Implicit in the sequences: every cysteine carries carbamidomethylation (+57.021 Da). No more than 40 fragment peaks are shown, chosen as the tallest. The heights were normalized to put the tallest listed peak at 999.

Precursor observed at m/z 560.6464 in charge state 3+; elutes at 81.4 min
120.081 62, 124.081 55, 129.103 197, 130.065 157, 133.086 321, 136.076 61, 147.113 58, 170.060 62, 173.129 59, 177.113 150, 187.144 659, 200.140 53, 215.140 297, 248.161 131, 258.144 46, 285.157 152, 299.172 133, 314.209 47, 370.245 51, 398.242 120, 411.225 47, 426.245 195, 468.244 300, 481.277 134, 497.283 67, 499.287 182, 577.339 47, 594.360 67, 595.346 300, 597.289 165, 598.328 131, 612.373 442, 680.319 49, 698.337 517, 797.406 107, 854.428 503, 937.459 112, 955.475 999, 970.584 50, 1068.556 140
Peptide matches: {"TLVANIITGVTEGYTK": "99%"}
Molecular formula: C75H126N18O25
Theoretical neutral mass: 1678.9142 Da
Bonds covered: 13 of 15
Observed mass: 1678.917 Da
Order not fixed by the main ion series: T1-L2, A4-N5
Ions assigned:
129.103	y1-H2O+
136.076	imm. Y
147.113	y1+
187.144	a2+
215.140	b2+
248.161	y2+
258.144	internal TGV
285.157	internal VAN
299.172	internal ANI
314.209	b3+
398.242	internal LVAN
411.225	y3+
468.244	y4+
481.277	b5-H2O+
499.287	b5+
594.360	b6-H2O+
595.346	b6-NH3+
597.289	y5+
612.373	b6+
698.337	y6+
797.406	y7+
854.428	y8+
937.459	y9-H2O+
955.475	y9+
1068.556	y10+

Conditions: The sample was digested using trypsin. Recorded with HCD fragmentation (instrument: Q Exactive).